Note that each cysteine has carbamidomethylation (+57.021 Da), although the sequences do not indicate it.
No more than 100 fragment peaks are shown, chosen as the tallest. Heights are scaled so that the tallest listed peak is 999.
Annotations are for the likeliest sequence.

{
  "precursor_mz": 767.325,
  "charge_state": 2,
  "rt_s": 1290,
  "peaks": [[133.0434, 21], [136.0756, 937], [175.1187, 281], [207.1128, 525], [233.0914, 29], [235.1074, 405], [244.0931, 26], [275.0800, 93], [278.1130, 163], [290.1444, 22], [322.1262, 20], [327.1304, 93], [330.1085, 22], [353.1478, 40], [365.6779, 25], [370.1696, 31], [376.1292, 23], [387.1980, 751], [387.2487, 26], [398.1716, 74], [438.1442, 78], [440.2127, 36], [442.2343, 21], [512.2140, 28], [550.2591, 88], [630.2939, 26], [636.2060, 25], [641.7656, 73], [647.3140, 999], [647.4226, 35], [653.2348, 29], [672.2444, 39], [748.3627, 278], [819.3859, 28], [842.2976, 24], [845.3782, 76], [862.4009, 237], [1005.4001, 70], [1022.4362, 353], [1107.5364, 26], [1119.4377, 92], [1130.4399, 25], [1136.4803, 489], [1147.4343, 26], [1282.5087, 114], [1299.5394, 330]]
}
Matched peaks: {"175.1187": "y1 +R", "290.1444": "y2 +D", "387.1980": "y3 +P", "550.2591": "y4 +Y", "647.3140": "y5 +P", "748.3627": "y6 +T", "862.4009": "y7 +N", "1022.4362": "y8 +C", "1136.4803": "y9 +N", "1299.5394": "y10 +Y", "235.1074": "b2 +AY", "398.1716": "b3 +Y", "512.2140": "b4 +N", "672.2444": "b5 +C", "630.2939": "y5-NH3", "365.6779": "y6-H2O^2", "845.3782": "y7-NH3", "1005.4001": "y8-NH3", "1282.5087": "y10-NH3", "641.7656": "y10-NH3^2", "207.1128": "a2", "275.0800": "int NC", "278.1130": "int YN", "376.1292": "int CNT", "438.1442": "int YNC", "133.0434": "imm(C(cam))", "136.0756": "imm(Y)"}
First choice: AYYNCNTPYPDR
Probability: 99%
Modified residues: only the fixed ones
Elemental formula: C67H92N18O22S
Theoretical neutral mass: 1532.6354 Da
Explained intensity: 91%
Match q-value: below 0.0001
Organism: Nezara viridula

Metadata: Sample: Nezara viridula. Experimental condition: material: salivary glands; sex and stage: mature female; extract: soluble protein extract, trypsin digest. The proteins underwent trypsin digestion. Mass spectrometer: Q Exactive Plus.